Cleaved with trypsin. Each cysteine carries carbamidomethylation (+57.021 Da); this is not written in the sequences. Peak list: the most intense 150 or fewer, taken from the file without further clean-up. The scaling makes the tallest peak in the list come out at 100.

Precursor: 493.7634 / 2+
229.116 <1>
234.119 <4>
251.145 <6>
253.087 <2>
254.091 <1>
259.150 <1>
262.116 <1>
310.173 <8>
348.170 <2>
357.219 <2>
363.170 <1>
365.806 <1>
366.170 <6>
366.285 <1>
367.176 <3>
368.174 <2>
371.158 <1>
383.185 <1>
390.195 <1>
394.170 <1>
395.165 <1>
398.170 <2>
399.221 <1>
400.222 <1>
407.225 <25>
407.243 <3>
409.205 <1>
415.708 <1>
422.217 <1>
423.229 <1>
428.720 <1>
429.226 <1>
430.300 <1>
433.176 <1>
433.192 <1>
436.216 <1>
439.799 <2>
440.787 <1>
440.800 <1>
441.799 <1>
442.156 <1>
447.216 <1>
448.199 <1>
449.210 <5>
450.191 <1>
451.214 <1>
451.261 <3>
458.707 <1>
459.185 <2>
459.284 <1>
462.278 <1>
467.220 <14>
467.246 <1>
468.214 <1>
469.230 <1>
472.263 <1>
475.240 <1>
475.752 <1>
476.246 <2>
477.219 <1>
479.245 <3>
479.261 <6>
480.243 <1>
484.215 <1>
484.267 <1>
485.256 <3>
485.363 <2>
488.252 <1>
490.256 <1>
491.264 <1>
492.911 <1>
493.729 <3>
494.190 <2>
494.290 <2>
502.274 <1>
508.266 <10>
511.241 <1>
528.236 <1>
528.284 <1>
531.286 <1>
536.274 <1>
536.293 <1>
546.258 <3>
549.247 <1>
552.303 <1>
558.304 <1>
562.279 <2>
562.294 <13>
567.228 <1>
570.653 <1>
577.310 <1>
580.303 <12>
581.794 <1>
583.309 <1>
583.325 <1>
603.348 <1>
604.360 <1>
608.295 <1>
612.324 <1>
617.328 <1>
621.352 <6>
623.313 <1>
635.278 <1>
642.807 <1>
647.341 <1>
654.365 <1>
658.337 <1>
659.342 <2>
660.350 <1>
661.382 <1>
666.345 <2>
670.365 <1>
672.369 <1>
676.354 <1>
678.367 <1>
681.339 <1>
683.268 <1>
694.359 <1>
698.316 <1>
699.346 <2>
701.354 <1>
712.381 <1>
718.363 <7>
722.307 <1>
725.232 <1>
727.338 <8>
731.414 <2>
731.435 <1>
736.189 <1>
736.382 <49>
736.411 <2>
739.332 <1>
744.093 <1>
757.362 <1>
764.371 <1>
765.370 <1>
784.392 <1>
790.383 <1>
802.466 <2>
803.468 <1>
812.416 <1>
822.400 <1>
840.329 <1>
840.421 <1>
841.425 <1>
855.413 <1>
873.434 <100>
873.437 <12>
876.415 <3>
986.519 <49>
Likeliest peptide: IHDLTPYK
ID confidence: firm, 99%
Other possibilities: -
PTMs: none
Formula: C46H71N11O13
Mass error: -11.2 ppm
Cleavages seen: 7 of 7
Measured neutral mass: 985.512 Da
Fragment assignments: y6 (736.382), parent (986.519), y3 (407.225), int HDLT (467.220), b5-H2O (562.294), b5 (580.303), y7 (873.437), y4 (508.266), y2 (310.173), y6-H2O (718.363), b2 (251.145), y5 (621.352), b3 (366.170), b4 (479.261), a4 (451.261), parent-NH3++ (485.256), b3 iso1 (367.176), b3-H2O (348.170), b6-H2O (659.342), y4-H2O (490.256), b6-H2O iso1 (660.350), b7-H2O (822.400), a7 (812.416), b7 (840.421), y5-H2O (603.348), y3-NH3 (390.195), y7-H2O (855.413)